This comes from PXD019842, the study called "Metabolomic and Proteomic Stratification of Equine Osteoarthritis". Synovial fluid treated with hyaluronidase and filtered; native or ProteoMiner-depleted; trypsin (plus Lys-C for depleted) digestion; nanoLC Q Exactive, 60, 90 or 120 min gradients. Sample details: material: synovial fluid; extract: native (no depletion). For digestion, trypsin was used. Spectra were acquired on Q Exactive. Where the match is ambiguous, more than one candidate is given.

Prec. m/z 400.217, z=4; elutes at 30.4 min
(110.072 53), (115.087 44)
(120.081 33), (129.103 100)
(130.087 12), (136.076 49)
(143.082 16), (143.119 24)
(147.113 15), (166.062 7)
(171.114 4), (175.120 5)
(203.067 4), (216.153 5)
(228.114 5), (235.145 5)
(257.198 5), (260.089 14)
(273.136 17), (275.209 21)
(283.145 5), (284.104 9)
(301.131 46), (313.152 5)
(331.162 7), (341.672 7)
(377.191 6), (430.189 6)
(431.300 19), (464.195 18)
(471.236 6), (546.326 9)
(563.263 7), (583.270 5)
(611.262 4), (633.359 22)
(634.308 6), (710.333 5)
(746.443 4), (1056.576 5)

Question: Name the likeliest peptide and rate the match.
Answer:
1) AAVYHYFISDGVKK	0.99

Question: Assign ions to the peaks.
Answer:
y1 147.113
y2 275.209
y4 431.300
y4 2+ 216.153
y5 546.326
y6 633.359
y7 746.443
y9 1056.576
b2 143.082
y1-H2O 129.103
y1-NH3 130.087
y2-H2O 257.198
a2 115.087
internal-AV-CO 143.119
internal-AV 171.114
internal-SD 203.067
internal-SDG 260.089
internal-YH-CO 273.136
internal-YH 301.131
internal-YHY 464.195
internal-AVYH 471.236
internal-VYHY 563.263
internal-YHYF 611.262
immonium H 110.072
immonium F 120.081
immonium Y 136.076

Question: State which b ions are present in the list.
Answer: b2.

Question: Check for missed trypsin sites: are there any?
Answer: No cut occurred after K13, so the count is 1.

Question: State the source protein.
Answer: Complement C3 (C3, A0A9L0RG95), residues 987 to 1000.

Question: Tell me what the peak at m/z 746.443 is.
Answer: The peak at m/z 746.443 is y7: the last 7 residues (ISDGVKK), charge 1+.